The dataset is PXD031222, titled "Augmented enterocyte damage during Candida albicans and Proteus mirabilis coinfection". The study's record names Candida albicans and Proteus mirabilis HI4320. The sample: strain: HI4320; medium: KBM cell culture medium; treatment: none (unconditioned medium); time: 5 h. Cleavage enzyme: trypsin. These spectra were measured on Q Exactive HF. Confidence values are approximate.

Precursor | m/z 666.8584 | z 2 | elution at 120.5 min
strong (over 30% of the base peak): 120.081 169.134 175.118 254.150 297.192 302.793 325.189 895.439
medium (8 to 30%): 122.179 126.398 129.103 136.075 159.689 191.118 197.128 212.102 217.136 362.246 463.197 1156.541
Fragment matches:
m/z 120.081: F immonium
m/z 169.134: a2
m/z 175.118: y1
m/z 197.128: b2
m/z 254.150: b3
m/z 297.192: a4
m/z 325.189: b4
m/z 895.439: y8
Candidates:
#1 [Delta:H(2)C(2)]-LGGAITAGC[Carbamidomethyl]FLAR, probability 40%
Observed mass: 1331.702 Da